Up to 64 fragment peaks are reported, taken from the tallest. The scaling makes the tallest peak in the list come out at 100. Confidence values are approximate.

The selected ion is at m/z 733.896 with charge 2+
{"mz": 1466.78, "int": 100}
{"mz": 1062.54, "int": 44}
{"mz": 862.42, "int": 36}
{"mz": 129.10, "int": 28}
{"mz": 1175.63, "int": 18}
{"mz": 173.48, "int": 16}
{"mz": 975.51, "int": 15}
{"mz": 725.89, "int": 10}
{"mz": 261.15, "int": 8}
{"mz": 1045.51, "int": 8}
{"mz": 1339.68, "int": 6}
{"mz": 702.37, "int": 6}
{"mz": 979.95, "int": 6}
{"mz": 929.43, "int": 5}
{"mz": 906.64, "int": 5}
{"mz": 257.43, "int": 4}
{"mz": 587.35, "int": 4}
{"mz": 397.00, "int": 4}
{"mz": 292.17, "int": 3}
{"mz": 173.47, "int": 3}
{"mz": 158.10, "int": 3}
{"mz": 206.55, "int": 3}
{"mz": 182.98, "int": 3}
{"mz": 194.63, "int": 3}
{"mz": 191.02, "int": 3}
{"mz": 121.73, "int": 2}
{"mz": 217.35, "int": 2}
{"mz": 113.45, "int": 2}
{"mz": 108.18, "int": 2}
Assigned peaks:
261.15  y2 +NK
862.42  y8
975.51  y9 +I
1062.54  y10 +S
1175.63  y11 +I
292.17  b2 +KY
129.10  y1-H2O
1045.51  y10-NH3
587.35  b5-H2O
1466.78  precursor
Possible sequences:
1) KYISIGSEAEKNK, 0.90
Modifications: none; Formula: C64H107N17O22; Calculated monoisotopic mass: 1465.7777 Da; Bond coverage: 5 of 12; Taxon: Homo sapiens

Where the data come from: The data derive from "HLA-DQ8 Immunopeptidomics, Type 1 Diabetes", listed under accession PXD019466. Species: Homo sapiens. Conditions of this sample: material: B lymphoblastoid cells (EBV-transformed), HLA-DQ8 immunopurified peptides; extract: anti-HLA-DQ immunoaffinity, acid elution. No protease step here; the peptides were measured undigested. The instrument was Orbitrap Fusion.